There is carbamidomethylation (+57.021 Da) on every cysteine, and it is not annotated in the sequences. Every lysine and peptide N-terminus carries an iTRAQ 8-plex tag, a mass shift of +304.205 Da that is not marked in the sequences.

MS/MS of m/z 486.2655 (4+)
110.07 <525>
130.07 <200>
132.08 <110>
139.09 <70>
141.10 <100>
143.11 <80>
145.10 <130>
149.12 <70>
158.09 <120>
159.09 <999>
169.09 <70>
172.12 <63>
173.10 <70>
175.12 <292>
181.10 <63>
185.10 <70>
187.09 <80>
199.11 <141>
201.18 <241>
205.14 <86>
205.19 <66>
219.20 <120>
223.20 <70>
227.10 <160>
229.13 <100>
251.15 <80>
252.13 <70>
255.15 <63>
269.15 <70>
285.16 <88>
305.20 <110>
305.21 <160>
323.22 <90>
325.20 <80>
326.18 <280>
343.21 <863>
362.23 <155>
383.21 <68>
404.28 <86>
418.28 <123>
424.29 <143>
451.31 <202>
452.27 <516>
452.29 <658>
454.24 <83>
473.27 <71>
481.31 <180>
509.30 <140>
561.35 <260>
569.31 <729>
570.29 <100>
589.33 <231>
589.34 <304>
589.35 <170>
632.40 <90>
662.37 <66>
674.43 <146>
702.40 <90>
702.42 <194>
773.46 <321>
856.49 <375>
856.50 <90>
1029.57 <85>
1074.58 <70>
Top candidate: FHLATAEWIPEPAR (99%)
Mods: only the fixed ones
Elemental formula: C84[13C]7H136N23[15N]O23
Mass error: -4.4 ppm
From protein: Large ribosomal subunit protein mL62 (MRPL58, A0ABI8AKI9)
Order taken from the database: T5-E7, W8-I9, P10-E11, P12-A13
Ions assigned:
110.07 <525> <imm. H>
130.07 <200> <none>
132.08 <110> <none>
139.09 <70> <none>
141.10 <100> <none>
143.11 <80> <none>
145.10 <130> <none>
149.12 <70> <none>
158.09 <120> <none>
159.09 <999> <imm. W>
169.09 <70> <none>
172.12 <63> <none>
173.10 <70> <none>
175.12 <292> <y1>
181.10 <63> <none>
185.10 <70> <none>
187.09 <80> <none>
199.11 <141> <int(PE-CO)>
201.18 <241> <none>
205.14 <86> <none>
205.19 <66> <none>
219.20 <120> <none>
223.20 <70> <none>
227.10 <160> <int(PE)>
229.13 <100> <y2-NH3>
251.15 <80> <none>
252.13 <70> <none>
255.15 <63> <none>
269.15 <70> <none>
285.16 <88> <y5²⁺>
305.20 <110> <none>
305.21 <160> <cleaved tag>
323.22 <90> <none>
325.20 <80> <none>
326.18 <280> <y3-NH3>
343.21 <863> <y3>
362.23 <155> <none>
383.21 <68> <none>
404.28 <86> <none>
418.28 <123> <none>
424.29 <143> <a1>
451.31 <202> <none>
452.27 <516> <none>
452.29 <658> <b1>
454.24 <83> <y4-H2O>
473.27 <71> <none>
481.31 <180> <none>
509.30 <140> <none>
561.35 <260> <a2>
569.31 <729> <y5>
570.29 <100> <none>
589.33 <231> <none>
589.34 <304> <b2>
589.35 <170> <none>
632.40 <90> <none>
662.37 <66> <none>
674.43 <146> <a3>
702.40 <90> <none>
702.42 <194> <b3>
773.46 <321> <b4>
856.49 <375> <none>
856.50 <90> <b5-H2O>
1029.57 <85> <none>
1074.58 <70> <b7>

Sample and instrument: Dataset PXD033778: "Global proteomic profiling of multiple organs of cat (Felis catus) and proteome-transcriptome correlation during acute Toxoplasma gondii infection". The sample material stems from Felis catus. Sample conditions: time: 7 days post-infection. Enzymatic digestion was performed using trypsin. Which instrument? TripleTOF 5600.